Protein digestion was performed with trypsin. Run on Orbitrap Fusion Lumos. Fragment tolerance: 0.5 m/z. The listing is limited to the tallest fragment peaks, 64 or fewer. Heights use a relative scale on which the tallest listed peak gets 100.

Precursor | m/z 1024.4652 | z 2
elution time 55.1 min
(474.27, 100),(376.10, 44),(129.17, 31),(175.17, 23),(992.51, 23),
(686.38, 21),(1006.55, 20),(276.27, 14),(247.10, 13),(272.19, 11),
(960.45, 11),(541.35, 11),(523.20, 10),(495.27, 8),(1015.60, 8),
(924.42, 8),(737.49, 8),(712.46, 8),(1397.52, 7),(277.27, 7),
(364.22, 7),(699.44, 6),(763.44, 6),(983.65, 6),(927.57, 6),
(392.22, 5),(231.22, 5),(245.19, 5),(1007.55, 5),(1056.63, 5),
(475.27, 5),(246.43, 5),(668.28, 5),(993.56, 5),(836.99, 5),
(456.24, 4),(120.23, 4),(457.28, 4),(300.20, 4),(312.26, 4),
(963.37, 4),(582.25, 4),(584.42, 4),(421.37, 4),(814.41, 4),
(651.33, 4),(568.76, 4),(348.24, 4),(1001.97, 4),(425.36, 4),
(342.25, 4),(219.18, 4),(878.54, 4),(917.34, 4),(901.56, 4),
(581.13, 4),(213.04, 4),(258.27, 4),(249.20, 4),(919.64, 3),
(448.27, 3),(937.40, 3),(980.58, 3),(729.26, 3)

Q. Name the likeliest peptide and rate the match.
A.
- MDEFKPEDELKPDPSDR	0.99

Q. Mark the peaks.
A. 120.23 = F immonium; 175.17 = y1; 219.18 = a2; 247.10 = b2; 272.19 = y2-H2O; 348.24 = a3; 376.10 = b3; 456.24 = y4-H2O; 474.27 = y4; 475.27 = y4 M+1; 495.27 = a4; 523.20 = b4; 651.33 = b5; 668.28 = y6-H2O; 686.38 = y6; 699.44 = y12^2+; 763.44 = y13^2+; 814.41 = y7; 901.56 = y15^2+; 927.57 = y8; 992.51 = b8; 993.56 = b8 M+1; 1015.60 = precursor-H2O^2+; 1056.63 = y9

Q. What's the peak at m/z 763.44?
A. mz=763.44; ion=y13^2+; description=the last 13 residues (KPEDELKPDPSDR), charge 2+

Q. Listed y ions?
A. y1, y4, y6, y7, y8, y9, y12, y13 and y15.